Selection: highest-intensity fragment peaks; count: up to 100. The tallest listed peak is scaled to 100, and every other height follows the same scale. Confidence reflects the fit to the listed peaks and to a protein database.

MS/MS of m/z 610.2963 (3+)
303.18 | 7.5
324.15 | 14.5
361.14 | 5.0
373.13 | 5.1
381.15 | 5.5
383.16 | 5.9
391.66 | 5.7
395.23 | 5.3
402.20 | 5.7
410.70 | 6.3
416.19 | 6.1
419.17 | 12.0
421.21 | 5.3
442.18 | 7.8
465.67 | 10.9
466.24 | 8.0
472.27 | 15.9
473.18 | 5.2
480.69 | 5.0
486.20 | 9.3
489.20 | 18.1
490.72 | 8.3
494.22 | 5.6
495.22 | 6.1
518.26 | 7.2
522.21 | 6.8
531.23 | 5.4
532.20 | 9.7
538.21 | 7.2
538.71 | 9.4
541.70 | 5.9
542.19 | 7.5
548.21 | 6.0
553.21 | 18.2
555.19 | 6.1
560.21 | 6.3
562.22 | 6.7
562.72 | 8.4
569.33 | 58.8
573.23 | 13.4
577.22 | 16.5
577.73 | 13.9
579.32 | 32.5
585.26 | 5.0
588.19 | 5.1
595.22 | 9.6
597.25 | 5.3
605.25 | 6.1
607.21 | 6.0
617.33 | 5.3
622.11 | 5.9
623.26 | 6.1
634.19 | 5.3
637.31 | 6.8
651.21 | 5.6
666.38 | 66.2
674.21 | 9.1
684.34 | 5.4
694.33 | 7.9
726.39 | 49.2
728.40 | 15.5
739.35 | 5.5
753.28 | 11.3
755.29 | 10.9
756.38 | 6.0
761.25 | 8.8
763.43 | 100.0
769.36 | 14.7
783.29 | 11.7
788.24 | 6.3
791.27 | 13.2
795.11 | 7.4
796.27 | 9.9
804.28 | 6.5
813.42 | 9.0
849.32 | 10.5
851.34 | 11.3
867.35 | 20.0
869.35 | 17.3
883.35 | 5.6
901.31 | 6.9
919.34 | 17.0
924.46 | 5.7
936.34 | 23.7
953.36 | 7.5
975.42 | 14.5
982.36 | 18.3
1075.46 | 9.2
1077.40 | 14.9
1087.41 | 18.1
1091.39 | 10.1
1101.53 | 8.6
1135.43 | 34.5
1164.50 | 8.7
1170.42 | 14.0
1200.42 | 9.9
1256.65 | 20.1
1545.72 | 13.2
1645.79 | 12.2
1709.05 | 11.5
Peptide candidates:
1. SPVC(cam)EPVHC(cam)PPPPEVK, probability 90%
Elemental formula: C80H125N21O24S2 | Calculated mass: 1827.8648 Da | Mass error: +1.3 ppm | Explained intensity: 28% | Backbone bonds with an ion: 7 of 15 | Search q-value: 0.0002 | Observed mass: 1827.867 Da | Order not fixed by the main ion series: S1-V3, C4-E5, P6-V7, H8-C9, P13-K16
Peak labels: 472.27 is y4, 569.33 is y5 +P, 666.38 is y6 +P, 763.43 is y7 +P, 1256.65 is y11, 1545.72 is y13 +C(cam)E, 573.23 is b5, 769.36 is b7 +PV, 684.34 is y12-H2O++, 324.15 is PPE internal, 421.21 is PPPE internal, 486.20 is PVC(cam)E internal, 518.26 is PPPPE internal, 617.33 is PPPPEV internal

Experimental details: Digestion enzyme: trypsin. Acquisition instrument: timsTOF Pro.